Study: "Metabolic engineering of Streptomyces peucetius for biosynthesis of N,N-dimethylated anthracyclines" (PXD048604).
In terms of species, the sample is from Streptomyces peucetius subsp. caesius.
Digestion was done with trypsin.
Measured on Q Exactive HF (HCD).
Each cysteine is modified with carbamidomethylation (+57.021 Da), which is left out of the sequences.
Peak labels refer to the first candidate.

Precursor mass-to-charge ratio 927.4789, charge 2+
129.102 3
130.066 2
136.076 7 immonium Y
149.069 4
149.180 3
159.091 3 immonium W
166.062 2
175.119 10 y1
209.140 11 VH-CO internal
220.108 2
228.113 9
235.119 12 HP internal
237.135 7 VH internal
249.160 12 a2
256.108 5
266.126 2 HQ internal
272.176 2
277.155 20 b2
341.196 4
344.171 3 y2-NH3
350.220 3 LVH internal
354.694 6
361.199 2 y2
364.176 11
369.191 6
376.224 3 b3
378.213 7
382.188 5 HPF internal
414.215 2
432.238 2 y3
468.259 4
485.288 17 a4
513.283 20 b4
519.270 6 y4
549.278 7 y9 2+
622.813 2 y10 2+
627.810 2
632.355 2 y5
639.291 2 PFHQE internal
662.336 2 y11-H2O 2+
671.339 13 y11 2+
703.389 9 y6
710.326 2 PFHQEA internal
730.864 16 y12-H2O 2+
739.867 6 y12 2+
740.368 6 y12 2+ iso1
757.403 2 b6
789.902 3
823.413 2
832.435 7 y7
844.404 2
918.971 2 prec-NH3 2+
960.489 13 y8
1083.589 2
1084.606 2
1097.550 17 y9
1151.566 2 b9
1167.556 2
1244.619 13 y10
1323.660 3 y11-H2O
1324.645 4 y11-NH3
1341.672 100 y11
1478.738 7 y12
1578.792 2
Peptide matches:
* YLVHPFHQEAISAWR (confidence 99%)
Theoretical neutral mass: 1852.9373 Da
Precursor mass error: +3.2 ppm
Share of listed intensity explained: 81%
Observed mass: 1852.943 Da
Order not shown by the fragments: Y1-L2